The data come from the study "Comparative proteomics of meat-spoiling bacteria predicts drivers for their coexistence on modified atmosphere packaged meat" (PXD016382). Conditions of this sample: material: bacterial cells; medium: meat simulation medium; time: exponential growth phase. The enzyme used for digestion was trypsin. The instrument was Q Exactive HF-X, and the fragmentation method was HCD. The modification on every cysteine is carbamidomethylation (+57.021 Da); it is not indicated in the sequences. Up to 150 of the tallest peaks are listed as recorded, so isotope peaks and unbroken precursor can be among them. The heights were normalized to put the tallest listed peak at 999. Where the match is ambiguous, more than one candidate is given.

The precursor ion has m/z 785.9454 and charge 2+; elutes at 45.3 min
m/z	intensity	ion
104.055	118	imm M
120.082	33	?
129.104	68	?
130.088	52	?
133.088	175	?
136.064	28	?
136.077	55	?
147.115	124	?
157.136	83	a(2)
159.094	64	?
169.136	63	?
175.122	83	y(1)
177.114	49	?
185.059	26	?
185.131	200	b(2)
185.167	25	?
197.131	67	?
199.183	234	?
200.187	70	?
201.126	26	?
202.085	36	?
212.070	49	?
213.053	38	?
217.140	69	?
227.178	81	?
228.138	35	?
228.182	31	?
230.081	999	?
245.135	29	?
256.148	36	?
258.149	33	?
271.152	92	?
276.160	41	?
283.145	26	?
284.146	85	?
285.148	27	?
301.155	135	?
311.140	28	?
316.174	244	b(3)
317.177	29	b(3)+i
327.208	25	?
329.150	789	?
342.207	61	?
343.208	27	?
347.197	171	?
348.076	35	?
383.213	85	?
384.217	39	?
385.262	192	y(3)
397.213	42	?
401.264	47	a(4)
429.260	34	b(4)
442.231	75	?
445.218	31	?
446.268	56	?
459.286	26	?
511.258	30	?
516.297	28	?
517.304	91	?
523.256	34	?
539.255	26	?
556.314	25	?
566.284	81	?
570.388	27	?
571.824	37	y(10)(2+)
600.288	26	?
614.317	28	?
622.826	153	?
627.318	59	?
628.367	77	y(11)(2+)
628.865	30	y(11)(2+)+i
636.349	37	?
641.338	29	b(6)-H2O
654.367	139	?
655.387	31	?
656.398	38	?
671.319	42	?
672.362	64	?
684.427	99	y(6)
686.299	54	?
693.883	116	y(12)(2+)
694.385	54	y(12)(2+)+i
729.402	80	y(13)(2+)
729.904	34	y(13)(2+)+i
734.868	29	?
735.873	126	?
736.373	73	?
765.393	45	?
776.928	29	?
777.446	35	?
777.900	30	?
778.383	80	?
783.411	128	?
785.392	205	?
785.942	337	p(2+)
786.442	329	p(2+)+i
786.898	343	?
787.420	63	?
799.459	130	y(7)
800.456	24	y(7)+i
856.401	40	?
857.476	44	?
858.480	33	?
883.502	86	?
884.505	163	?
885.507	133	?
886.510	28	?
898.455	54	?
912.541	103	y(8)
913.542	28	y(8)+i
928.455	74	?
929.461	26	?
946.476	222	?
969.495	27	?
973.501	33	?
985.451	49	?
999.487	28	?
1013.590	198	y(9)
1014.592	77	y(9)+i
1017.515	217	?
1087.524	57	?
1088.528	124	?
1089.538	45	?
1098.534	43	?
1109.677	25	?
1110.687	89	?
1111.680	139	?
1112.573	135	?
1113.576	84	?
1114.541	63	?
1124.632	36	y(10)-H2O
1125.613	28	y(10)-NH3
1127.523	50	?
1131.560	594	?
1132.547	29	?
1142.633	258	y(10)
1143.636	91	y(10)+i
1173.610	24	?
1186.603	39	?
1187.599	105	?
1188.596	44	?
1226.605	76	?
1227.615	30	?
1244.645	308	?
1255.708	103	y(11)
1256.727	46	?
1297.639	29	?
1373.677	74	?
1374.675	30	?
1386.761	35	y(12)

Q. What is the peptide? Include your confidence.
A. LAMIETLDNGKPIR - 0.99
Probable second peptide in the scan: DNVINAYEHAVAEK, 2+, precursor 786.90. Ions: 147.115 -> y(1), 230.081 -> b(2), 276.160 -> y(2), 329.150 -> b(3), 347.197 -> y(3), 446.268 -> y(4), 517.304 -> y(5), 627.318 -> b(6), 654.367 -> y(6), 783.411 -> y(7), 946.476 -> y(8), 1017.515 -> y(9), 1127.523 -> b(10), 1131.560 -> y(10), 1226.605 -> b(11), 1244.645 -> y(11), 1297.639 -> b(12)